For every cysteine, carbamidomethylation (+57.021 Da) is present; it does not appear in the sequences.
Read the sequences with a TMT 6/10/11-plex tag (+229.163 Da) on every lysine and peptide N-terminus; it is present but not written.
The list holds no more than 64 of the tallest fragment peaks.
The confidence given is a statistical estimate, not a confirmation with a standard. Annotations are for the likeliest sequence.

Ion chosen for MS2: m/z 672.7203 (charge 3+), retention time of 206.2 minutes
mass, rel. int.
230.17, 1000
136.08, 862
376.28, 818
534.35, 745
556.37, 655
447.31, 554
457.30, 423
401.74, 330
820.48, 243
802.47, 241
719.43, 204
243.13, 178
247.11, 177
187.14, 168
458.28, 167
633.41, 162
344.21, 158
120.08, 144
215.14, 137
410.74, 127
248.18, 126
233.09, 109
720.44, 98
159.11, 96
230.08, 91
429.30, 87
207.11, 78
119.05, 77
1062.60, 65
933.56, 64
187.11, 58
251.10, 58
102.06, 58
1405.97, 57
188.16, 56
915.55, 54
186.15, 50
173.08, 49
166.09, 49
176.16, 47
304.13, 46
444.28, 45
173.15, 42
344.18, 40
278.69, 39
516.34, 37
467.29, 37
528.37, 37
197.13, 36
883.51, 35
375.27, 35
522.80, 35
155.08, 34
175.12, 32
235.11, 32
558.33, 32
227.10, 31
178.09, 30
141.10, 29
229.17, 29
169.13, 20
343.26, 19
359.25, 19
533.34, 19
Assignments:
* 230.17 = intact tag
* 136.08 = imm Y
* 376.28 = y(1)
* 534.35 = y(3)
* 556.37 = b(3)
* 447.31 = y(2)
* 457.30 = b(2)
* 820.48 = b(5)
* 802.47 = b(5)-18
* 719.43 = b(4)
* 243.13 = internal LE
* 187.14 = internal TL-28
* 633.41 = y(4)
* 344.21 = b(1)
* 215.14 = internal TL
* 233.09 = internal YS-18
* 720.44 = y(5)
* 159.11 = internal SV-28
* 429.30 = a(2)
* 207.11 = internal AY-28
* 1062.60 = b(7)
* 933.56 = b(6)
* 187.11 = internal SV
* 251.10 = internal YS
* 102.06 = imm E
* 915.55 = b(6)-18
* 344.18 = internal TLE
* 516.34 = y(3)-18
* 528.37 = a(3)
* 197.13 = internal TL-18
* 883.51 = y(6)
* 235.11 = internal AY
* 359.25 = y(1)-17
Peptide matches:
1. NLVYTLEAYSVSAK | 0.99
PTMs: only the fixed ones
Calculated mass: 2015.1345 Da
Error: +2.3 ppm
Intensity explained: 78%
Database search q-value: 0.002
Residues the ladder does not order: none

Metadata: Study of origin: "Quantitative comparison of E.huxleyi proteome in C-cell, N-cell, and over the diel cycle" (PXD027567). Sample species: Emiliania huxleyi. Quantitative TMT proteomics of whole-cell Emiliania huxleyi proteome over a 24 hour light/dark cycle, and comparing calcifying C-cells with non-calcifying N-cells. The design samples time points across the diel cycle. The protein sample was treated with trypsin for digestion. The instrument was Q Exactive HF, and the fragmentation method was HCD.